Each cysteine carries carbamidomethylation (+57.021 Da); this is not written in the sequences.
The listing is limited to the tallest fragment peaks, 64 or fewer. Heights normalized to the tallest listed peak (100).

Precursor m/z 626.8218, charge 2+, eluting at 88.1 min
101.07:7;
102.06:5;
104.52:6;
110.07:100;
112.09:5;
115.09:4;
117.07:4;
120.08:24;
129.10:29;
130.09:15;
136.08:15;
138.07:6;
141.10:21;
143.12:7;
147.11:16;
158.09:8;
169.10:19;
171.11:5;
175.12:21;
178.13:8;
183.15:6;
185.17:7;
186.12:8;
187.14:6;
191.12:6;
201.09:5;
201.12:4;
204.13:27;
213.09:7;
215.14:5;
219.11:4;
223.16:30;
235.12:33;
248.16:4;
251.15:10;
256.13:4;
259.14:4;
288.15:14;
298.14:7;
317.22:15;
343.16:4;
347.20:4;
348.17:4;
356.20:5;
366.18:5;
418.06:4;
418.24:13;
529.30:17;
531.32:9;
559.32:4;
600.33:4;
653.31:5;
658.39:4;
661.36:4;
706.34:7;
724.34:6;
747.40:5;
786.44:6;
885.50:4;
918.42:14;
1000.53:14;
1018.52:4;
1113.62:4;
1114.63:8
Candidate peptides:
#1 HPAEAFAPDIGK, 0.99
Chemical formula: C57H85N15O17
Error: +3.4 ppm
Explained intensity: 62%
Bonds covered: 7 of 11
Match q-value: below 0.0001
Organism: Bordetella bronchiseptica
Precursor neutral mass: 1251.629 Da
Interpreted peaks: 102.06 Imm-E | 110.07 Imm-H | 120.08 Imm-F | 129.10 y1-H2O | 130.09 y1-NH3 | 141.10 int(PA-CO) | 143.12 int(IG-CO) | 147.11 y1 | 169.10 int(PA) | 171.11 int(IG) | 186.12 y2-H2O | 191.12 int(AF-CO) | 201.09 int(AE) | 204.13 y2 | 213.09 int(PD) | 219.11 int(AF) | 235.12 b2 | 288.15 b3-H2O | 298.14 int(PAE) | 317.22 y3 | 529.30 y5 | 600.33 y6 | 653.31 b6 | 706.34 b7-H2O | 724.34 b7 | 747.40 y7 | 918.42 b9-H2O | 1018.52 y10

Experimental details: The sample comes from Bordetella bronchiseptica. Sample details: material: cells; medium: Stainer-Scholte medium. Protease for the digest: trypsin. The instrument was Q Exactive.